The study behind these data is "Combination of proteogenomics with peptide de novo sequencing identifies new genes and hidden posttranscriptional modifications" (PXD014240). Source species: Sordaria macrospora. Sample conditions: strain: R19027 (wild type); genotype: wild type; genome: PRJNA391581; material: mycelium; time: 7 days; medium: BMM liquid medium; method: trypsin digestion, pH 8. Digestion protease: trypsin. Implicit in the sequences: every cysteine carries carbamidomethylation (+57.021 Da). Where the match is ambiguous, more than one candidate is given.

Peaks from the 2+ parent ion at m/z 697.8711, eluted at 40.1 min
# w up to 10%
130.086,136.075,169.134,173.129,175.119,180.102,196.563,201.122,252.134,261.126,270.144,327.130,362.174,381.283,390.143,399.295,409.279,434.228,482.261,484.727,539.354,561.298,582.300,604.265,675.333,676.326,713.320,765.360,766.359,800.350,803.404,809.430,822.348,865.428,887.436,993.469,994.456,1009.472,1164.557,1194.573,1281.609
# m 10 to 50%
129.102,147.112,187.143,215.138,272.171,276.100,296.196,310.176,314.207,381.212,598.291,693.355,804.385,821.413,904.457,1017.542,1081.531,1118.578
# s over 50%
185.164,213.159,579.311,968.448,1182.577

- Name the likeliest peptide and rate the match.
  IVTIM(ox)QNPTAYK
Posterior probability: 99%
Other contenders: none in contention

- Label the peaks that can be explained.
  y1 (147.11), y2 (310.18), y3 (381.21), y4 (482.26), y5 (579.31), y6 (693.36), y7 (821.41), y8 (968.45), y8^2 (484.73), y9 (1081.53), y10 (1182.58), b2 (213.16), b3 (314.21), y1-18 (129.10), y1-17 (130.09), y5-18 (561.30), y6-17 (676.33), y7-18 (803.40), y7-17 (804.39), y10-64 (1118.58), b3-18 (296.20), b4-18 (409.28), a2 (185.16), internal VT-28 (173.13), internal TI-28 (187.14), internal VT (201.12), internal TI (215.14), internal PTA-18 (252.13), internal IM(ox) (261.13), internal PTA (270.14), internal M(ox)Q (276.10), internal TIM(ox) (362.17), internal M(ox)QN (390.14), imm. Y (136.08)

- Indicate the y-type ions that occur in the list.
  y1, y2, y3, y4, y5, y6, y7, y8, y9 and y10.

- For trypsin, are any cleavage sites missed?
  None were missed.

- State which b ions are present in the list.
  b2 and b3.

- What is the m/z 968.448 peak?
  m/z: 968.448 | Ion: y8 | Description: the last 8 residues (MQNPTAYK), charge 1+